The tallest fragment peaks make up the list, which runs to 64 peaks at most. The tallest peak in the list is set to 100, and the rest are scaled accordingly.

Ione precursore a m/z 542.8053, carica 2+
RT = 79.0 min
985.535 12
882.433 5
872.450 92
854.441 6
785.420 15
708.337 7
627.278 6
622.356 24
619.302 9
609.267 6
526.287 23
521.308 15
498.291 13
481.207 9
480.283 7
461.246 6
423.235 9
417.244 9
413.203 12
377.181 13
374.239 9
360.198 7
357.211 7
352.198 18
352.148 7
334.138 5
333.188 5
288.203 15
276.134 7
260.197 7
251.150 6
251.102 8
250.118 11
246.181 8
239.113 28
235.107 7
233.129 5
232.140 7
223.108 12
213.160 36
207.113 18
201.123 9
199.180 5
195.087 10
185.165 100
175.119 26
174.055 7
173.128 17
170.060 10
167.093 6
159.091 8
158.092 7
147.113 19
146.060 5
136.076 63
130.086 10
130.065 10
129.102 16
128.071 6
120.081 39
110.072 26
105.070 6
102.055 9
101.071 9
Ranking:
- VLSYTFQVK, 99%
Chemical formula: C52H81N11O14
Matched intensity: 59%
Bond coverage: 8 of 8
Measured neutral mass: 1083.596 Da
What each peak is: 101.071 (Q immonium); 120.081 (F immonium); 129.102 (y1-H2O); 130.086 (y1-NH3); 136.076 (Y immonium); 147.113 (y1); 173.128 (int. LS-CO); 185.165 (a2); 201.123 (int. LS); 213.160 (b2); 223.108 (int. SY-CO); 246.181 (y2); 251.102 (int. SY); 276.134 (int. FQ); 334.138 (int. SYT-H2O); 352.148 (int. SYT); 357.211 (y3-NH3); 374.239 (y3); 377.181 (int. TFQ); 521.308 (y4); 622.356 (y5); 785.420 (y6); 854.441 (y7-H2O); 872.450 (y7); 985.535 (y8)

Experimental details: The origin of the sample is Homo sapiens. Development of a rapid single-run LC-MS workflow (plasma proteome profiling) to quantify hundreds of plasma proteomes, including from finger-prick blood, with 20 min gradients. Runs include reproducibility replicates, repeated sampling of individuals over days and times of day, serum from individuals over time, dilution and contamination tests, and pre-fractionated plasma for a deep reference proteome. Experimental condition: extract: depleted plasma, basic reversed-phase peptide fraction; fraction: 5. Which fragmentation method? HCD.